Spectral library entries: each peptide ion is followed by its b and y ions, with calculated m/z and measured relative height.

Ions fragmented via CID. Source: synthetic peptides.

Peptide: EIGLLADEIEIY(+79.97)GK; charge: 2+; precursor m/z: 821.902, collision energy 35
243.134		5 <b2>
300.155		2 <b3>
413.239		4 <b4>
447.164		47 <y3>
466.212		2 <y7 2+>
526.324		16 <b5>
559.244		3 <y9 2+>
560.248		27 <y4>
597.361		9 <b6>
615.786		15 <y10 2+>
672.328		17 <y11 2+>
689.291		17 <y5>
700.839		15 <y12 2+>
712.388		16 <b7>
757.381		25 <y13 2+>
802.375		65 <y6>
841.430		6 <b8>
931.417		10 <y7>
954.514		12 <b9>
1046.444		61 <y8>
1083.557		14 <b10>
1117.481		100 <y9>
1196.641		22 <b11>
1230.565		51 <y10>
1343.649		4 <y11>
1400.671		23 <y12>
1439.671		16 <b12>
1496.692		7 <b13>
1513.755		9 <y13>

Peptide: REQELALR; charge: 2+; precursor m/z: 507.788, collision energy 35
175.119		60 <y1>
286.151		12 <b2>
288.203		8 <y2>
359.240		8 <y3>
414.210		12 <b3>
472.324		96 <y4>
543.252		76 <b4>
601.367		12 <y5>
656.336		36 <b5>
727.373		92 <b6>
729.425		40 <y6>
840.457		100 <b7>
858.468		44 <y7>

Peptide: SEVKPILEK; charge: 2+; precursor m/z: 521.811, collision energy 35
147.113		1 <y1>
217.082		30 <b2>
222.626		1 <b4 2+>
271.153		1 <b5 2+>
276.155		6 <y2>
316.150		8 <b3>
327.695		1 <b6 2+>
384.237		3 <b7 2+>
389.239		8 <y3>
413.773		83 <y7 2+>
444.245		14 <b4>
448.758		1 <b8 2+>
478.295		6 <y8 2+>
502.324		1 <y4>
599.376		100 <y5>
654.382		3 <b6>
727.471		32 <y6>
767.466		16 <b7>
826.540		33 <y7>
896.509		21 <b8>

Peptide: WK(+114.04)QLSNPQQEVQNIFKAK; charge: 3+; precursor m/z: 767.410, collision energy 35
346.245		3 <y3>
424.753		2 <y7 2+>
429.224		13 <b2>
474.287		3 <y8 2+>
484.751		5 <b7 2+>
493.313		9 <y4>
538.809		2 <y9 2+>
548.780		2 <b8 2+>
557.283		10 <b3>
602.838		5 <y10 2+>
606.397		4 <y5>
612.810		4 <b9 2+>
666.867		7 <y11 2+>
670.367		8 <b4>
677.331		8 <b10 2+>
715.394		28 <y12 2+>
720.440		13 <y6>
726.865		6 <b11 2+>
757.399		5 <b5>
772.415		2 <y13 2+>
790.894		2 <b12 2+>
815.931		43 <y14 2+>
847.916		4 <b13 2+>
848.499		14 <y7>
871.442		13 <b6>
872.473		44 <y15 2+>
904.458		4 <b14 2+>
936.502		100 <y16 2+>
947.567		12 <y8>
968.495		3 <b7>
977.992		4 <b15 2+>
1042.040		5 <b16 2+>
1057.571		12 <y17 2+>
1076.610		10 <y9>
1077.558		16 <b17 2+>
1096.553		4 <b8>
1204.668		8 <y10>
1224.612		1 <b9>
1332.727		2 <y11>
1429.780		2 <y12>

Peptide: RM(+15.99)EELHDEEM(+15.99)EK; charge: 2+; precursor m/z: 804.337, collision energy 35
276.155		6 <y2>
304.144		1 <b2>
423.191		17 <y3>
433.186		10 <b3>
528.724		5 <b8 2+>
552.233		20 <y4>
562.229		21 <b4>
593.246		14 <b9 2+>
652.769		3 <y10 2+>
666.763		15 <b10 2+>
675.313		27 <b5>
681.276		93 <y5>
726.287		5 <y11 2+>
731.285		59 <b11 2+>
796.303		39 <y6>
812.372		16 <b6>
927.399		100 <b7>
933.362		22 <y7>
1046.446		19 <y8>
1056.442		34 <b8>
1175.489		9 <y9>
1185.484		33 <b9>
1304.531		5 <y10>
1332.520		7 <b10>
1451.567		1 <y11>

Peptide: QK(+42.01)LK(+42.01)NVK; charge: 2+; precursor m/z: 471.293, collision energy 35
147.113		8 <y1>
246.181		4 <y2>
291.684		1 <b4 2+>
299.171		4 <b2>
348.706		2 <b5 2+>
360.224		16 <y3>
398.240		4 <b6 2+>
412.255		19 <b3>
530.330		57 <y4>
582.361		10 <b4>
643.414		100 <y5>
696.404		5 <b5>
795.472		16 <b6>
813.519		14 <y6>